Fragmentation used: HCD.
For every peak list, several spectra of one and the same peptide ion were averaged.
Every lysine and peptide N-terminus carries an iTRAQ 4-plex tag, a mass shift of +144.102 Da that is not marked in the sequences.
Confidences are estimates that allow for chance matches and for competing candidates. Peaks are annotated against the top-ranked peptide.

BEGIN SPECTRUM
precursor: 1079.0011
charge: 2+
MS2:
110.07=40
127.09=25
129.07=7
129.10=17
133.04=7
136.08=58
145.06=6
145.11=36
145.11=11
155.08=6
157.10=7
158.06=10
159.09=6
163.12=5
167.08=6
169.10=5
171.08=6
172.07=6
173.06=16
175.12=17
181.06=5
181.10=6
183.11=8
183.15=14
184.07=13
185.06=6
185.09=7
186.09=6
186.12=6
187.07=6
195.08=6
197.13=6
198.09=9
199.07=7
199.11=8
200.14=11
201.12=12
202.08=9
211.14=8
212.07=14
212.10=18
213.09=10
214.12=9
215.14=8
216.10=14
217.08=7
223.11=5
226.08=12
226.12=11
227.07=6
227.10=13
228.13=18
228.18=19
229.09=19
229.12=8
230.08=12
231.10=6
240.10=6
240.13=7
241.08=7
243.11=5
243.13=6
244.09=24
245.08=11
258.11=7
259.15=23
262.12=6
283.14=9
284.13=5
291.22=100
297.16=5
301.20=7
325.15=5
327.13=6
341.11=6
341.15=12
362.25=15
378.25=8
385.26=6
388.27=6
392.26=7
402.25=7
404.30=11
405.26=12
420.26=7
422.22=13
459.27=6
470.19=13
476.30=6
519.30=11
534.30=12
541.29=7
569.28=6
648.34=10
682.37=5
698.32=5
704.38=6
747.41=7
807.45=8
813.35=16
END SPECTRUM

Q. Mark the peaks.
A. 291.22 y1 +K, 362.25 y2 +A, 476.30 y3 +N, 704.38 y5 +NN, 259.15 b1 +N, 422.22 b2 +Y, 569.28 b3 +F, 698.32 b4 +E, 813.35 b5 +D, 459.27 y3-NH3, 541.29 a3, 136.08 Imm-Y, 145.11 intact tag

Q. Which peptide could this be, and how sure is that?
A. NYFEDFMNTFNNNAK (confidence 99%)

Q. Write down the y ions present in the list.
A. y1, y2, y3 and y5.